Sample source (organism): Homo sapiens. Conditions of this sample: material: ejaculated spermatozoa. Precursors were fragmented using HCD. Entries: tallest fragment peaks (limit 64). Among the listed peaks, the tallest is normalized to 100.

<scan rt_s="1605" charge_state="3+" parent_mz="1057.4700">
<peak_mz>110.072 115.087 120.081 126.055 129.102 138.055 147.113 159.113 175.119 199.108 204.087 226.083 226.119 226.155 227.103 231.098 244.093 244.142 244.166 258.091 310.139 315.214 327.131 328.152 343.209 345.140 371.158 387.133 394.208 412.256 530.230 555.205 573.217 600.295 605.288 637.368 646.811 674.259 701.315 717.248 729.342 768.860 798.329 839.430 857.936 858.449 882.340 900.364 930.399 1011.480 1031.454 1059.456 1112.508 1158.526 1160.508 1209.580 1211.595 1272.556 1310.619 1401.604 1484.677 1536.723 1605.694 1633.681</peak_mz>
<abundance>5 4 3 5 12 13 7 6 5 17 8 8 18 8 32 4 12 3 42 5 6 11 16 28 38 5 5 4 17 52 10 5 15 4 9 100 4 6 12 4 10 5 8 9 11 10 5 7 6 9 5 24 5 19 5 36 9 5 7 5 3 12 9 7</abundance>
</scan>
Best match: ESNEANEANEANKTMPETPTGDSDPQPAPK with an M+1 precursor
Estimated confidence: fairly confident, 90%
PTMs: none
Calculated monoisotopic mass: 3168.3789 Da
Explained intensity: 52%
Bond coverage: 11 of 29
From protein: Sperm protein associated with the nucleus on the X chromosome B1 (SPANXB1, Q9NS25)
Protein positions: 17-46
Taxon: Homo sapiens
Residues the ladder does not order: E1-K13, T14-M15, P16-E17, G21-D22, S23-D24, P25-Q26, P27-A28
Identified fragments: y1 at 147.113, y2 at 244.166, y4 at 412.256, y6 at 637.368, y8 at 839.430, y10 at 1011.480, y11 at 1112.508, y12 at 1209.580, y12²⁺ at 605.288, y13 at 1310.619, y15 at 1536.723, y15²⁺ at 768.860, b13 at 1401.604, b15 at 1633.681, b17²⁺ at 930.399, y1-H2O at 129.102, y2-H2O at 226.155, y13-H2O²⁺ at 646.811, a15 at 1605.694, int PET-H2O at 310.139, int PET at 328.152, int PTGD at 371.158, int PQPA at 394.208, int PTGDSD at 573.217